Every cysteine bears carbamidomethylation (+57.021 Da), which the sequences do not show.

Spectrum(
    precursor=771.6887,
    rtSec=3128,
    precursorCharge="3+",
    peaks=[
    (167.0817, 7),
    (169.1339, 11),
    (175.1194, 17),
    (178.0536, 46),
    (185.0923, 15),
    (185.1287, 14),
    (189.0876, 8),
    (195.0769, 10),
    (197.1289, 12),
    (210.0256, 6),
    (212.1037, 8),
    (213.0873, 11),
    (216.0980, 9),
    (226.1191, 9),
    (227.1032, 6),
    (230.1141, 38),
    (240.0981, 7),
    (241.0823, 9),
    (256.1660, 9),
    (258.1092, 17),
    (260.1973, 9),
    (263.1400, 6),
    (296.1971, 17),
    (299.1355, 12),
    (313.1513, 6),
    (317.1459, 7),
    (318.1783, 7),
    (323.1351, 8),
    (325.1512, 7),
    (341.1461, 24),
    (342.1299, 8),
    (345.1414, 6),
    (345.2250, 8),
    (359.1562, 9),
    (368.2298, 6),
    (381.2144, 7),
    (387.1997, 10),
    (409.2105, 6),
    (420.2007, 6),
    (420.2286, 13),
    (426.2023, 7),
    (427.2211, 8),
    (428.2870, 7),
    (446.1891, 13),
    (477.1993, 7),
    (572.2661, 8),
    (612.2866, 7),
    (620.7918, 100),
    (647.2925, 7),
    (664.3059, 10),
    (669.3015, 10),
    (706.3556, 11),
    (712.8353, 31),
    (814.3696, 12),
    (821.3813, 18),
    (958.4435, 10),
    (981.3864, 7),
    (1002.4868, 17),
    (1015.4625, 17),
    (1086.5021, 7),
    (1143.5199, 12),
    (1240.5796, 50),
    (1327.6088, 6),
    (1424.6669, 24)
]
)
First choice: TSQETQVDPSPGAGHDQSACLK 99%
Mass error: +4.5 ppm
Explained intensity: 63%
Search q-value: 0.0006
Precursor neutral mass: 2312.044 Da
Explained peaks: 167.08: internal PS-18, 185.09: internal PS, 189.09: b2, 212.10: internal TQ-18, 213.09: internal DP, 216.10: internal SQ, 226.12: internal PGA, 230.11: internal TQ, 240.10: internal QE-18, 258.11: internal QE, 260.20: y2, 299.14: b3-18, 313.15: internal SPGA, 317.15: b3, 341.15: internal QET-18, 345.14: internal SQE, 359.16: internal QET, 420.20: internal PGAGH, 420.23: y3, 446.19: b4, 572.27: y11^2, 620.79: y12^2, 664.31: y13^2, 706.36: y6, 712.84: y14^2, 821.38: y7, 958.44: y8, 1015.46: y9, 1086.50: y10, 1143.52: y11, 1240.58: y12, 1327.61: y13, 1424.67: y14

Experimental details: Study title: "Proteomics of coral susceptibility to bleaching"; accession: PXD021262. Sample details: organism: Montipora capitata; material: coral tissue and skeletal matrix. Peptides were generated by digestion with trypsin. Spectra from Q Exactive, fragmentation method HCD.